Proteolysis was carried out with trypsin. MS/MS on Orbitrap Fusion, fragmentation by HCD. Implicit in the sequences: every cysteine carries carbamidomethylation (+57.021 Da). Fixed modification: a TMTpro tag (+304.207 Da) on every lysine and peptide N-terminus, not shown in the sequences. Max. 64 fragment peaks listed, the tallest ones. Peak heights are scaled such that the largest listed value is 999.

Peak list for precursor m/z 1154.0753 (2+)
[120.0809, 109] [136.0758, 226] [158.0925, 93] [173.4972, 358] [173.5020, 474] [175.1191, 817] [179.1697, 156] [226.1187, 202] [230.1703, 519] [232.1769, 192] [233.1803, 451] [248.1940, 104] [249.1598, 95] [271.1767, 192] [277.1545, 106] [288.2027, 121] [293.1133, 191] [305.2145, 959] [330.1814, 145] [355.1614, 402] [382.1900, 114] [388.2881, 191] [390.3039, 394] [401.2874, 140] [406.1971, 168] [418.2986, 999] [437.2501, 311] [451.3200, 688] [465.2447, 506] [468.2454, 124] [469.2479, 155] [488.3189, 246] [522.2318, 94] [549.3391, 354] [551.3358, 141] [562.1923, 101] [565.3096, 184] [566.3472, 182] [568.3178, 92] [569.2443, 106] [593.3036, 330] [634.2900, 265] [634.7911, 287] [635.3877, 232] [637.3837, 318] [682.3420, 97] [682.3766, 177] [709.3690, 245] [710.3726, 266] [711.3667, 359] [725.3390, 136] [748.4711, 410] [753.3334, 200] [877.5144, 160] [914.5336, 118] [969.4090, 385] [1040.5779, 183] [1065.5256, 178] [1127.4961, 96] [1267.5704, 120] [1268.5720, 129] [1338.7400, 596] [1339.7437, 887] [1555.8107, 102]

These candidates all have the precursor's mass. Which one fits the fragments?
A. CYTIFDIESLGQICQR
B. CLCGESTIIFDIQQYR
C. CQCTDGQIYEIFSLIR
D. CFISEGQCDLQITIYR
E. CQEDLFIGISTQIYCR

CQCTDGQIYEIFSLIR, option C. How many b and y ions does each candidate match? 2 for A, 2 for B, 14 for C, 2 for D and 3 for E.

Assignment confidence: firm, 99%
Fragment ions:
m/z 120.0809: immonium F
m/z 136.0758: immonium Y
m/z 158.0925: y1-NH3
m/z 175.1191: y1
m/z 271.1767: y2-NH3
m/z 288.2027: y2
m/z 305.2145: tag ion
m/z 401.2874: y3
m/z 406.1971: internal IYE
m/z 437.2501: a1
m/z 465.2447: b1
m/z 488.3189: y4
m/z 565.3096: a2
m/z 593.3036: b2
m/z 635.3877: y5
m/z 725.3390: a3
m/z 748.4711: y6
m/z 753.3334: b3
m/z 877.5144: y7
m/z 969.4090: b5
m/z 1040.5779: y8
m/z 1267.5704: b8
m/z 1268.5720: b8+i
m/z 1338.7400: y11
m/z 1339.7437: y11+i